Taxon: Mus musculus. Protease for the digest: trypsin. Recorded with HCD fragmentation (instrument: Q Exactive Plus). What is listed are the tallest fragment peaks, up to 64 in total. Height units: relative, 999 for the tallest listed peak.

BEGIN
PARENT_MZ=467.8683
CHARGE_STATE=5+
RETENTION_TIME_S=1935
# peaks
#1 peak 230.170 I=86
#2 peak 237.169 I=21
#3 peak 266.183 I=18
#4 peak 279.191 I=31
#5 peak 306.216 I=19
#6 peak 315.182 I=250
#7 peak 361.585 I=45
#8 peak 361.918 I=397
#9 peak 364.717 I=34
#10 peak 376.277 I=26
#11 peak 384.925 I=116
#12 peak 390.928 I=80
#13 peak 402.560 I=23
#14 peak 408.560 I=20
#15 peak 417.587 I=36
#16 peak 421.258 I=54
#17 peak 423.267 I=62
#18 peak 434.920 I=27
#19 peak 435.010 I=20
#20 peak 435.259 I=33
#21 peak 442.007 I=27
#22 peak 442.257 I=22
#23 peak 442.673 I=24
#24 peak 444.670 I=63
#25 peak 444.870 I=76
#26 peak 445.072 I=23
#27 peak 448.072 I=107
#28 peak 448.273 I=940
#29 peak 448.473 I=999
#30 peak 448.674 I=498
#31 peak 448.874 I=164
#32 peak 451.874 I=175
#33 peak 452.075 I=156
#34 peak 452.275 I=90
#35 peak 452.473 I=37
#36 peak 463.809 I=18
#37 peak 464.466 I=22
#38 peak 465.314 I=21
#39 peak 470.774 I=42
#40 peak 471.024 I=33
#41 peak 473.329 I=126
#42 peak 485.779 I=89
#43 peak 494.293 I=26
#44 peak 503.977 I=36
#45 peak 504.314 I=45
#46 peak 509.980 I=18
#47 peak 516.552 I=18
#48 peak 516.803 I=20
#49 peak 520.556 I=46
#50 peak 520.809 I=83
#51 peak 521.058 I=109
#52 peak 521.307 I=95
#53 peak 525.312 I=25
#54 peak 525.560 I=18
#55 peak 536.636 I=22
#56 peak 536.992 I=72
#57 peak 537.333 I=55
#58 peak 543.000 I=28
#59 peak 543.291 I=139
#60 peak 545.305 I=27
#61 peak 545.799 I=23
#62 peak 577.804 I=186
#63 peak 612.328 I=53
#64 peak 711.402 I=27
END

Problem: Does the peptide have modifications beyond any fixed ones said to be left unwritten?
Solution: Yes, report a TMT 6/10/11-plex tag on the N-terminus, phosphorylation on S9, a TMT 6/10/11-plex tag on K11 and a TMT 6/10/11-plex tag on K14.

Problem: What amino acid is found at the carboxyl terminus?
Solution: Lysine, K.

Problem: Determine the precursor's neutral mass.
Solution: The value is 2334.305 Da, the product of (m/z − 1.00728) and 5.

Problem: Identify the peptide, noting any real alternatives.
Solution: [TMT6plex]-RAGDVLEDS[Phospho]PK[TMT6plex]RPK[TMT6plex]
Match probability: 99%
Other contenders: none

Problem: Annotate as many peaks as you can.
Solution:
- 448.47: prec-H3PO4^5 iso1
- 448.27: prec-H3PO4^5
- 448.67: prec-H3PO4^5 iso2
- 361.92: y5^3
- 315.18: b4^2
- 577.80: b9-H3PO4^2
- 448.87: prec-H3PO4^5 iso3
- 543.29: b8^2
- 473.33: y2
- 485.78: b7^2
- 230.17: cleaved tag
- 421.26: b6^2
- 612.33: b4-NH3
- 417.59: y6^3
- 364.72: b5^2
- 711.40: b5-NH3
- 376.28: y1
- 464.47: prec-NH3^5
- 536.64: y9^3
- 237.17: y2^2